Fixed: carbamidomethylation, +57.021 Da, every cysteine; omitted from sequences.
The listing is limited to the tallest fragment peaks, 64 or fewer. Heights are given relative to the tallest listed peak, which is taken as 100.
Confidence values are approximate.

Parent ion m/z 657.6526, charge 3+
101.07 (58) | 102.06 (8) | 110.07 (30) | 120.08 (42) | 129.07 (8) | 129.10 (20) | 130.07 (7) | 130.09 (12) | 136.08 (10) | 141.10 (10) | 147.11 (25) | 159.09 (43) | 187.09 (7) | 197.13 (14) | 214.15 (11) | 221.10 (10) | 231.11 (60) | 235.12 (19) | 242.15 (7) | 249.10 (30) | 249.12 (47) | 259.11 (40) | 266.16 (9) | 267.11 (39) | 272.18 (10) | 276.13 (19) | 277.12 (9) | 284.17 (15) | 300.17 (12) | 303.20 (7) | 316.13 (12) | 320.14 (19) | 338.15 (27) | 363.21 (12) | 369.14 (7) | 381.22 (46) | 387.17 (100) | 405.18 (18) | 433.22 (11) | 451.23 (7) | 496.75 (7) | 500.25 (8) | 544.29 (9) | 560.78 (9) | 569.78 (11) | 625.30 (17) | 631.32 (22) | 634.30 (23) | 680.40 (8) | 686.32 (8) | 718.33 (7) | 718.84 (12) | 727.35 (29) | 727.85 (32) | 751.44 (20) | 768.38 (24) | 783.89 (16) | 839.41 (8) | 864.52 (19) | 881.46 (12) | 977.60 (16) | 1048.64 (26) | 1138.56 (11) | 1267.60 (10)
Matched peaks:
  147.11 y1 +K
  284.17 y2 +H
  381.22 y3 +P
  544.29 y4 +Y
  631.32 y5 +S
  768.38 y6 +H
  881.46 y7 +L
  1138.56 y9 +EQ
  569.78 y9(2+)
  1267.60 y10 +E
  634.30 y10(2+)
  727.35 y11(2+) +W
  783.89 y12(2+) +L
  277.12 b2 +EF
  405.18 b3 +Q
  129.10 y1-H2O
  130.09 y1-NH3
  266.16 y2-H2O
  363.21 y3-H2O
  496.75 y8-NH3(2+)
  560.78 y9-H2O(2+)
  625.30 y10-H2O(2+)
  718.84 y11-NH3(2+)
  839.41 y13-NH3(2+)
  259.11 b2-H2O
  387.17 b3-H2O
  500.25 b4-H2O
  102.06 a1
  249.12 a2
  214.15 int(QL-CO)
  235.12 int(PH)
  242.15 int(QL)
  272.18 int(LW-CO)
  276.13 int(FQ)
  300.17 int(LW)
  316.13 int(WE)
  101.07 immonium Q
  110.07 immonium H
  120.08 immonium F
  136.08 immonium Y
  159.09 immonium W
  727.85 y11(2+) iso1
Assignment: EFQLWEEQLHSYPHK (near certain)
Error: +1.9 ppm | Explained intensity: 71% | Bonds covered: 12 of 14 | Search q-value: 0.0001 | Protein: YLP motif-containing protein 1 (Ylpm1, Q9R0I7) | Location: 422-436 | Taxon: Mus musculus
Likely interfering peptide: EHALLAYTLGVK (2+), giving b2 267.11, y3 303.20, b3 338.15, b4 451.23, y6 680.40, y7 751.44, y9 977.60, y10 1048.64

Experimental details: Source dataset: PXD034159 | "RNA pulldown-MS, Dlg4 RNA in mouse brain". Sample source (organism): Mus musculus. Sample details: material: brain lysate; extract: RNA pulldown eluate (biotin elution). enzyme=trypsin. For these measurements the instrument was Q Exactive HF.